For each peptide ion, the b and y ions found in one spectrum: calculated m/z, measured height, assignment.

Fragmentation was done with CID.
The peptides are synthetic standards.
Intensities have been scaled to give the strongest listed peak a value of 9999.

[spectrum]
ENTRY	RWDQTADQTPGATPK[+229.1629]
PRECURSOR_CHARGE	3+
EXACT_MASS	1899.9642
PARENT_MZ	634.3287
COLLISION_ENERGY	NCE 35
237.1679 | 600 y2^2
287.6917 | 200 y3^2
343.1877 | 100 b2
376.2757 | 700 y1
400.2474 | 7597 y6^2
437.1961 | 100 b7^2
450.7712 | 900 y7^2
458.2146 | 200 b3
473.3285 | 9999 y2
501.2254 | 400 b8^2
514.8005 | 200 y8^2
551.7493 | 4799 b9^2
572.3140 | 300 y9^2
574.3762 | 2300 y3
586.2732 | 300 b4
600.2756 | 500 b10^2
607.8326 | 600 y10^2
645.4133 | 500 y4
658.3564 | 200 y11^2
664.3049 | 1999 b12^2
687.3209 | 200 b5
702.4348 | 1100 y5
714.8287 | 9999 b13^2
722.3857 | 100 y12^2
758.3580 | 600 b6
763.3552 | 200 b14^2
779.8992 | 300 y13^2
799.4875 | 2800 y6
873.3849 | 1500 b7
900.5352 | 200 y7
1001.4435 | 500 b8
1102.4912 | 3000 b9
1327.6025 | 100 b12

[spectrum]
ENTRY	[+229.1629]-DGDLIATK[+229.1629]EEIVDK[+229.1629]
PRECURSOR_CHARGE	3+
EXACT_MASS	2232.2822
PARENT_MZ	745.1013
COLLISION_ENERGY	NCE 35
345.1971 | 900 b1
376.2757 | 5000 y1
402.2186 | 300 b2
491.3027 | 1200 y2
517.2455 | 5898 b3
590.3711 | 1600 y3
630.3297 | 2099 b4
636.8818 | 1100 b8^2
659.9028 | 1600 y7^2
701.4031 | 3601 b9^2
703.4551 | 2199 y4
710.4266 | 1899 y8^2
765.9244 | 5698 b10^2
802.4872 | 1200 y10^2
814.4508 | 1400 b6
822.4664 | 2900 b11^2
832.4977 | 1300 y5
859.0292 | 7900 y11^2
872.0007 | 2300 b12^2
915.4985 | 800 b7
916.5427 | 700 y12^2
929.5141 | 9999 b13^2
945.0534 | 1300 y13^2
961.5403 | 1100 y6
1318.7982 | 200 y7
1490.8831 | 100 y9

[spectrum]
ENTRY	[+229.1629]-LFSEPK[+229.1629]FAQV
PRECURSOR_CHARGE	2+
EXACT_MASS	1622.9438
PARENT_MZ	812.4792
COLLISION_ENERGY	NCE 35
343.2543 | 3000 b1
490.3227 | 2300 b2
577.3547 | 1700 b3
580.8576 | 2900 b6^2
641.3557 | 700 y9^2
654.3918 | 5097 b7^2
689.9104 | 8598 b8^2
706.3973 | 7201 b4
753.9397 | 7299 b9^2
803.4501 | 1800 b5
821.5082 | 300 y5
918.5610 | 9999 y6
1047.6036 | 1200 y7
1134.6356 | 2900 y8
1160.7080 | 200 b6
1281.7041 | 4099 y9
1307.7764 | 100 b7
1378.8135 | 300 b8